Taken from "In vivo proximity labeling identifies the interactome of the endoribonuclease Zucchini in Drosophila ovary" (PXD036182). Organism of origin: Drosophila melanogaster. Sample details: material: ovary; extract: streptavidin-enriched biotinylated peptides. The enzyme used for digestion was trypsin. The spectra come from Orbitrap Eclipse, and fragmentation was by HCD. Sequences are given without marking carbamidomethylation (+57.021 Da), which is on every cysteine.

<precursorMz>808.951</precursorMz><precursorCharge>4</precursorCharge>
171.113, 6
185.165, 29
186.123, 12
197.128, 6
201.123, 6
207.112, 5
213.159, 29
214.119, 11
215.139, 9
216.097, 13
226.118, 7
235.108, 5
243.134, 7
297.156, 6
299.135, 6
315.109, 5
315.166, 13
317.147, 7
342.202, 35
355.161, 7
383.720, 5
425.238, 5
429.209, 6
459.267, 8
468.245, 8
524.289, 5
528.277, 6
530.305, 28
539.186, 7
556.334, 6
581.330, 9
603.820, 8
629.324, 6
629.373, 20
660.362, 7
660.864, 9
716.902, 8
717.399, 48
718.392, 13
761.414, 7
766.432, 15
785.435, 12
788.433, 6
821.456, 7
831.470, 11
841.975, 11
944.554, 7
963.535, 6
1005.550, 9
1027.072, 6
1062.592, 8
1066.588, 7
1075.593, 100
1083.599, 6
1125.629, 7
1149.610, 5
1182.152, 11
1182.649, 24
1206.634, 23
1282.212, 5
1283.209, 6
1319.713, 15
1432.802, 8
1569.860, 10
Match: LVELTNTVNVPQEIIHLIGSGPAAHVAGVAGR
Est. probability: 99%
PTMs: none | Molecular formula: C143H238N42O43 | Calculated mass: 3231.7728 Da | Explained intensity: 86% | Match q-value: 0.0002 | Precursor neutral mass: 3231.775 Da | Order not shown by the fragments: L1-V2, L4-T5, N9-V10, Q12-I14, S20-G21, P22-A24, G28-R32
Assignments:
* 171.113 = internal IG
* 185.165 = a_2
* 186.123 = internal VN-CO
* 197.128 = internal VP
* 201.123 = internal TV
* 213.159 = b_2
* 214.119 = internal VN
* 215.139 = internal LT
* 216.097 = internal TN
* 226.118 = internal PQ
* 243.134 = internal EL
* 297.156 = internal GPAA
* 299.135 = internal GSGP
* 315.166 = internal NTV
* 317.147 = internal TNT
* 342.202 = b_3
* 355.161 = internal PQE
* 383.720 = y_8++
* 429.209 = internal NTVN
* 459.267 = y_5
* 468.245 = internal PQEI
* 530.305 = y_6
* 556.334 = b_5
* 581.330 = internal PQEII
* 603.820 = y_14++
* 629.373 = y_7
* 660.362 = y_15++
* 660.864 = y_15++ iso1
* 716.902 = y_16++
* 717.399 = y_22+++
* 718.392 = internal PQEIIH
* 766.432 = y_8
* 785.435 = y_17++
* 788.433 = y_24+++
* 821.456 = y_25+++
* 841.975 = y_18++
* 1005.550 = y_11
* 1027.072 = y_21++
* 1075.593 = y_22++
* 1083.599 = b_10
* 1149.610 = y_13
* 1182.152 = y_24++
* 1182.649 = y_24++ iso1
* 1206.634 = y_14
* 1282.212 = y_26++
* 1319.713 = y_15
* 1432.802 = y_16
* 1569.860 = y_17